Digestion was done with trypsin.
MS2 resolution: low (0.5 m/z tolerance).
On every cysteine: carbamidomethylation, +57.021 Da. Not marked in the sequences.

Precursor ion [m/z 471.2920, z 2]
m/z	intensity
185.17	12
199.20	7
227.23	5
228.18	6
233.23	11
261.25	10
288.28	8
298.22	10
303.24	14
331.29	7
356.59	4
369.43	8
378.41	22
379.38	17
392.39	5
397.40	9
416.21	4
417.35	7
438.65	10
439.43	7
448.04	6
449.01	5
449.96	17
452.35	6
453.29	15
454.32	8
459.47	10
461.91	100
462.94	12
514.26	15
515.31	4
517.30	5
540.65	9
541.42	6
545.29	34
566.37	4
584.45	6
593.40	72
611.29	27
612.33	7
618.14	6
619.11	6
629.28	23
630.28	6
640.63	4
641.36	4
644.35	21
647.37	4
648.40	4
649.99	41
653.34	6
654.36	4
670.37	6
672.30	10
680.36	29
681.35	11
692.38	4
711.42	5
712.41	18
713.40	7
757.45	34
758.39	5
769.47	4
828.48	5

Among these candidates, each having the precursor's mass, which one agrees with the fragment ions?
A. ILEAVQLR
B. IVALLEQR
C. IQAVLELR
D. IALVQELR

D
Matched ions (b and y): 7 for A, 4 for B, 5 for C and 11 for D.

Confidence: high, 99%
Fragment annotation:
  288.28 y2
  417.35 y3
  545.29 y4
  644.35 y5
  757.45 y6
  828.48 y7
  185.17 b2
  298.22 b3
  397.40 b4
  461.91 prec-H2O^2+
  758.39 y6 13C